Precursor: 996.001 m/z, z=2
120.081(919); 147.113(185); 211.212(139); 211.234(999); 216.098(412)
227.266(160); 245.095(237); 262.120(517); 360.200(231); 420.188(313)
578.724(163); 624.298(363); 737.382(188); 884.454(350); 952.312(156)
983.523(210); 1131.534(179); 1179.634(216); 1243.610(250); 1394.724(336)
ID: FNTGISQLM(+15.99)VFINEAYK (good)
Modified residues: oxidation on M9
Calculated monoisotopic mass: 1989.9870 Da
Explained intensity: 62%
Backbone bonds with an ion: 7 of 16
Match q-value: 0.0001
Protein match: Leucine--tRNA ligase (leuS, P36430)
Position in protein: 673-689
Protein's organism: Bacillus subtilis
Residues whose order the peaks leave open: F1-N2, T3-G4, I5-M9, N13-Y16
Explained peaks: 120.08 = Imm-F; 147.11 = y1; 216.10 = int(NT); 245.10 = b2-NH3; 262.12 = b2; 420.19 = b4; 624.30 = y5; 737.38 = y6; 884.45 = y7; 983.52 = y8; 1394.72 = y12-CH4SO

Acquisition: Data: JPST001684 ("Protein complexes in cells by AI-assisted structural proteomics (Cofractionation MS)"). Material from Bacillus subtilis subsp. subtilis str. 168 was analysed. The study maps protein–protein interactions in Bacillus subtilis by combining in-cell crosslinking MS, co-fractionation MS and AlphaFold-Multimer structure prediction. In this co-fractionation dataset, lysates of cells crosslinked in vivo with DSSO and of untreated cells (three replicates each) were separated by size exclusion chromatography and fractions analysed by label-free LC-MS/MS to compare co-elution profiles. Experimental condition: strain: 168. Enzymatic digestion was performed using trypsin. The instrument used was Q Exactive.